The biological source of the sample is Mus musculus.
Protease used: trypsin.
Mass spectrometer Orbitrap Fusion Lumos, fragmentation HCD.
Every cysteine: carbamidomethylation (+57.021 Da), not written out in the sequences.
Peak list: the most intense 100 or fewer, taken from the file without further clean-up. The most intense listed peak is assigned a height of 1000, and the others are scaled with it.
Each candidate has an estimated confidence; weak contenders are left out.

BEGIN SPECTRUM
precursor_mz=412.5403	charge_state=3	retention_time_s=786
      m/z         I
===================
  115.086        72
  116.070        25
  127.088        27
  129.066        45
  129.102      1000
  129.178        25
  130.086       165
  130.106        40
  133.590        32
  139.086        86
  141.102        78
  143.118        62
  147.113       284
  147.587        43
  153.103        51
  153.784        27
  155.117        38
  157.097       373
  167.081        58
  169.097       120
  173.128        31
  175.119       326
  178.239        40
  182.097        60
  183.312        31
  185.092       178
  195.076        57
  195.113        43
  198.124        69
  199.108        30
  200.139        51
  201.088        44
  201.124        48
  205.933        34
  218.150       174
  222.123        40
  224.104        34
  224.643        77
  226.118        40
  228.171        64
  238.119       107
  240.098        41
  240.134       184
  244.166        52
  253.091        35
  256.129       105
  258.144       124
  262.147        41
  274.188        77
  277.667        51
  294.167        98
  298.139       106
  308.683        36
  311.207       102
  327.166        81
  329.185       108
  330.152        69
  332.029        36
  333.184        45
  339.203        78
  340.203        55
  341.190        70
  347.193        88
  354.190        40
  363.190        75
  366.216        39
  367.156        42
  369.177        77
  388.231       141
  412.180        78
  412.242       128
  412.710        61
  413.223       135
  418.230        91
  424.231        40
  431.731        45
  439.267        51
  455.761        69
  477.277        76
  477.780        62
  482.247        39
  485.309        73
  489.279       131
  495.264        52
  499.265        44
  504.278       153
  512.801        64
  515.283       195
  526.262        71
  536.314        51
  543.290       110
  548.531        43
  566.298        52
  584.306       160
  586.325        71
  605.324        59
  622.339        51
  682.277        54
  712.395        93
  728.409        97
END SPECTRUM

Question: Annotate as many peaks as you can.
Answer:
- y(1)-H2O, 129.102
- y(1)-NH3, 130.086
- y(1)-H2O M+1, 130.106
- y(1), 147.113
- a(2), 157.097
- b(2)-H2O, 167.081
- b(2), 185.092
- y(2)-H2O, 200.139
- y(2)-NH3, 201.124
- y(2), 218.150
- b(3)-H2O, 238.119
- int PAA, 240.134
- b(3), 256.129
- y(5)^2, 258.144
- b(6)^2, 277.667
- int PAE, 298.139
- b(4), 327.166
- y(3)-H2O, 329.185
- int PAAV, 339.203
- y(3), 347.193
- int PAEA, 369.177
- y(4), 418.230
- y(10)-H3PO4^2, 477.277
- y(10)-H3PO4^2 M+1, 477.780
- y(5), 515.283
- y(10)^2, 526.262
- b(6)-H2O, 536.314
- y(6)-H3PO4, 584.306
- y(6), 682.277
- y(7)-H3PO4, 712.395

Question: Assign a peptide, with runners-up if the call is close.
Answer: SPAAVKS(+79.97)PAEAK
Conf.: 99%

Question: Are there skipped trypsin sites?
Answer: It contains 1, located after K6.

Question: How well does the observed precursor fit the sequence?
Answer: The expected m/z is 412.5392, making the error +2.6 ppm.